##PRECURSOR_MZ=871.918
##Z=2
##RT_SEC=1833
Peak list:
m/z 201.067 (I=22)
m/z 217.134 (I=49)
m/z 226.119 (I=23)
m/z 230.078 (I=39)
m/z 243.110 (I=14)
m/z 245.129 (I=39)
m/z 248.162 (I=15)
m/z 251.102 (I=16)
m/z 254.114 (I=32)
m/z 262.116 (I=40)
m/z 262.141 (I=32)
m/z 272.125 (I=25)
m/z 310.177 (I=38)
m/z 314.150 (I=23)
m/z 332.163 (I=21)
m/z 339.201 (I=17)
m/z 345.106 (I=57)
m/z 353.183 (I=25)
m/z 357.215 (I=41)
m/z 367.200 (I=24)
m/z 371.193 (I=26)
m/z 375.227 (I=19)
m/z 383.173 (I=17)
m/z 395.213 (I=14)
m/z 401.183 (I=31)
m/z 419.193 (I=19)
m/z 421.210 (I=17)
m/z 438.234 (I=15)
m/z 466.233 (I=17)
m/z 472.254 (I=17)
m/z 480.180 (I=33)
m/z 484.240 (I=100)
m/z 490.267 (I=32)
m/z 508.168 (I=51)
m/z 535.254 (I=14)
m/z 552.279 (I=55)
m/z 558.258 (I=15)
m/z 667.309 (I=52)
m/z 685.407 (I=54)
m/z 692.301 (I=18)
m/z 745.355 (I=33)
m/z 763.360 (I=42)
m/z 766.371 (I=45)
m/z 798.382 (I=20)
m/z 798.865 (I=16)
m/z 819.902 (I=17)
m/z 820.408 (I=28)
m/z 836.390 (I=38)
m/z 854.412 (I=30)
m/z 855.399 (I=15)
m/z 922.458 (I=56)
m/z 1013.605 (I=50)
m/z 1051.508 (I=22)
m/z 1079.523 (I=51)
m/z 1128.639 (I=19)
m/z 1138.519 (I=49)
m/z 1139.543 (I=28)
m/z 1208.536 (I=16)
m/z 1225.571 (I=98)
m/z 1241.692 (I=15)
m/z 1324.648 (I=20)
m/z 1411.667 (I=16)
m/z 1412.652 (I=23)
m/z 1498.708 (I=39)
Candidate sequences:
* FPSSVSSEGVVDNQYK [99%]
Monoisotopic mass: 1741.8159 Da; Matched intensity: 42%; Backbone bonds with an ion: 13 of 15; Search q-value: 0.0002; Observed mass: 1741.821 Da; Order not fixed by the main ion series: G9-V10, Y15-K16
Marked peaks: 217.134 -> a2; 245.129 -> b2; 254.114 -> internal-PSS-H2O; 272.125 -> internal-PSS; 310.177 -> y2; 314.150 -> b3-H2O; 332.163 -> b3; 371.193 -> internal-PSSV; 401.183 -> b4-H2O; 419.193 -> b4; 421.210 -> y3-NH3; 438.234 -> y3; 535.254 -> y4-NH3; 552.279 -> y4; 667.309 -> y5; 766.371 -> y6; 798.382 -> y15(2+); 922.458 -> y8; 1051.508 -> y9; 1138.519 -> y10; 1208.536 -> y11-NH3; 1225.571 -> y11; 1324.648 -> y12; 1411.667 -> y13; 1498.708 -> y14

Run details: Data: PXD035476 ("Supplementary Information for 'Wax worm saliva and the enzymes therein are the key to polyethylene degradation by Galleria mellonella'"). The sample was taken from Galleria mellonella. Sample details: material: saliva; time: larva; medium: beeswax. The protease used was trypsin. Mass spectrometer used: Q Exactive HF.